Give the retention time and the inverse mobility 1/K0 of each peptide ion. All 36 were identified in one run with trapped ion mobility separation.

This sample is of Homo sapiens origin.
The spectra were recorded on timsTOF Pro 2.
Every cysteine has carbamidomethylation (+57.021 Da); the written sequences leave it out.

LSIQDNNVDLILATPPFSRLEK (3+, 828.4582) RT 44.8 min; 1/K0 = 1.054
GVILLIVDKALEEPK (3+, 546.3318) RT 44.7 min; 1/K0 = 0.782
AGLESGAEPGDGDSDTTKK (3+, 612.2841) RT 17.3 min; 1/K0 = 0.823
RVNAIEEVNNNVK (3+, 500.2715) RT 22.2 min; 1/K0 = 0.803
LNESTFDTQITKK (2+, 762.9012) RT 24.8 min; 1/K0 = 1.025
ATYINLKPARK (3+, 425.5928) RT 20.5 min; 1/K0 = 0.719
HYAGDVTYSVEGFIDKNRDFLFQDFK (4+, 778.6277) RT 45.3 min; 1/K0 = 0.984
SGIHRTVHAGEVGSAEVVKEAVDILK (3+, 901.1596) RT 33.7 min; 1/K0 = 1.141
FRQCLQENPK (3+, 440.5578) RT 17.4 min; 1/K0 = 0.725
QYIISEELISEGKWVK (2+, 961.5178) RT 38.5 min; 1/K0 = 1.175
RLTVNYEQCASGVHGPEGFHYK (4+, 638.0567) RT 26.7 min; 1/K0 = 0.859
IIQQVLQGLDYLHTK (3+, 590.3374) RT 40.4 min; 1/K0 = 0.844
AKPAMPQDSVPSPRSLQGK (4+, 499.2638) RT 24.3 min; 1/K0 = 0.779
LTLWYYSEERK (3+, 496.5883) RT 33.0 min; 1/K0 = 0.757
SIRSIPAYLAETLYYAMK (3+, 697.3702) RT 50.0 min; 1/K0 = 0.948
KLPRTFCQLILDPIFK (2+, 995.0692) RT 42.4 min; 1/K0 = 1.183
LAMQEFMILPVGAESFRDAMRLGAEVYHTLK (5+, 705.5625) RT 54.4 min; 1/K0 = 0.904
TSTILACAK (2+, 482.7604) RT 22.8 min; 1/K0 = 0.805
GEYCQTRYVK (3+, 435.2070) RT 17.5 min; 1/K0 = 0.712
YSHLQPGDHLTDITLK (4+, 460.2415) RT 28.7 min; 1/K0 = 0.811
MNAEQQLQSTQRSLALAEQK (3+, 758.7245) RT 31.5 min; 1/K0 = 0.983
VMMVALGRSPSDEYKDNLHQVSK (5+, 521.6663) RT 28.2 min; 1/K0 = 0.837
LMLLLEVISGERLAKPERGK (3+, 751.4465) RT 41.4 min; 1/K0 = 0.942
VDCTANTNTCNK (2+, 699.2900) RT 12.7 min; 1/K0 = 0.916
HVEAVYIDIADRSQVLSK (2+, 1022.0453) RT 32.3 min; 1/K0 = 1.227
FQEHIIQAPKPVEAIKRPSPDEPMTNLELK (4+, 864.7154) RT 31.4 min; 1/K0 = 1.057
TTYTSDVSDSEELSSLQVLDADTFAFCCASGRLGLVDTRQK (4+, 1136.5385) RT 46.0 min; 1/K0 = 1.222
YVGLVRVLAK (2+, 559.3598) RT 30.4 min; 1/K0 = 0.914
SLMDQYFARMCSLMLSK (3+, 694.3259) RT 48.2 min; 1/K0 = 0.830
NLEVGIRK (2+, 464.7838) RT 20.7 min; 1/K0 = 0.796
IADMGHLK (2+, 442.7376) RT 19.7 min; 1/K0 = 0.773
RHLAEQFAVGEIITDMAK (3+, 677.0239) RT 38.5 min; 1/K0 = 0.910
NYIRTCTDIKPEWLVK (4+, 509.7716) RT 31.8 min; 1/K0 = 0.822
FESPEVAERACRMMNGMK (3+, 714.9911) RT 30.6 min; 1/K0 = 0.916
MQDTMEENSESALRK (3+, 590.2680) RT 21.5 min; 1/K0 = 0.837
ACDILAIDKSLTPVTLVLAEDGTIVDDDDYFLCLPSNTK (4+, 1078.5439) RT 54.9 min; 1/K0 = 1.153